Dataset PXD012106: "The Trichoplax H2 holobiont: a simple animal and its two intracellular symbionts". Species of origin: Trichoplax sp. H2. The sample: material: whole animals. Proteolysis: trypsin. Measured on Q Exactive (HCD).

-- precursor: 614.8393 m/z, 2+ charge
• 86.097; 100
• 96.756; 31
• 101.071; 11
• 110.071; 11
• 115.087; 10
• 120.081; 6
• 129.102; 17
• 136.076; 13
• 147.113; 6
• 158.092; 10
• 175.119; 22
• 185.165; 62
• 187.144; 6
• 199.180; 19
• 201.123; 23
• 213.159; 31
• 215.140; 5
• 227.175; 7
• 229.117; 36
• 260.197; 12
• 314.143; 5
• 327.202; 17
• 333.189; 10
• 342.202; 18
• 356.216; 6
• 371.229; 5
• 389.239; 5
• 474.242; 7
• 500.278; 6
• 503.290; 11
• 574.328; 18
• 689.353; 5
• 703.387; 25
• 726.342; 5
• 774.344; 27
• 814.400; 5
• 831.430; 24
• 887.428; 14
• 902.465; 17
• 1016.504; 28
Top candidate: IVNAQEAGLASR
Probability: 0.90
Runners-up: none
Mods: none; Calculated monoisotopic mass: 1227.6571 Da; Precursor mass error: +5.6 ppm; Share of listed intensity explained: 53%; Residues the ladder does not order: I1-V2, Q5-E6, G8-L9, A10-S11
Fragment matches:
Imm-L/I: 86.097
a2: 185.165
b2: 213.159
y10: 1016.504
y8: 831.430
y1: 175.119
y6: 574.328
b3: 327.202
y9: 902.465
Imm-Q: 101.071
y5: 503.290
y3: 333.189
y1-NH3: 158.092
y8-NH3: 814.400
int(NAQ): 314.143